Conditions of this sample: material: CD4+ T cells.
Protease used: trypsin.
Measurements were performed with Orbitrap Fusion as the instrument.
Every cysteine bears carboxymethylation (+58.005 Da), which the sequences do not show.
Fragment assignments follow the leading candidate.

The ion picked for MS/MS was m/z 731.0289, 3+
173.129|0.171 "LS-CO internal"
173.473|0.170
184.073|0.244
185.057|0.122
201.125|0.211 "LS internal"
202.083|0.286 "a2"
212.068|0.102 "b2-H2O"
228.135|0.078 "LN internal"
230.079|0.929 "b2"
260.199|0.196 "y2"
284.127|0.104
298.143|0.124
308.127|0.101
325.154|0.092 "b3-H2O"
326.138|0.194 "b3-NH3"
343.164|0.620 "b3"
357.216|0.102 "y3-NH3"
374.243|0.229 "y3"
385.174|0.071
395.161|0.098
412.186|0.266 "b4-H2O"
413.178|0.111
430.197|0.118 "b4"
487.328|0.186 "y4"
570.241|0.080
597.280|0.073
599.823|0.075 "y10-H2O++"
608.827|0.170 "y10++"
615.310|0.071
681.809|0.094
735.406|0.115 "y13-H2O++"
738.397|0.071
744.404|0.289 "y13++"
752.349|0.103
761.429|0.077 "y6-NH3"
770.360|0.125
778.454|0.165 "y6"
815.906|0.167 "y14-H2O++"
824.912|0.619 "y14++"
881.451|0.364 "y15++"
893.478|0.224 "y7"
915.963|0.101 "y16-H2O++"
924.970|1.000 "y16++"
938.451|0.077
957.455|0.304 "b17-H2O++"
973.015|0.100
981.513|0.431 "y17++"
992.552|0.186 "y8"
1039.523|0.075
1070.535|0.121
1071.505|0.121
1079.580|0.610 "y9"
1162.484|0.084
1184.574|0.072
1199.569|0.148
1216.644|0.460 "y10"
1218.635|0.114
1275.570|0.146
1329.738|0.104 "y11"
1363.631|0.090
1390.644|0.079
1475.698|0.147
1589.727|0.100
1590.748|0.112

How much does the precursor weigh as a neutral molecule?
By the relation M = (m/z − 1.00728) × 3, M is 2190.065 Da.

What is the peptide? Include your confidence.
  NDLSICGTLHSVDQYLNIK: confident, 99%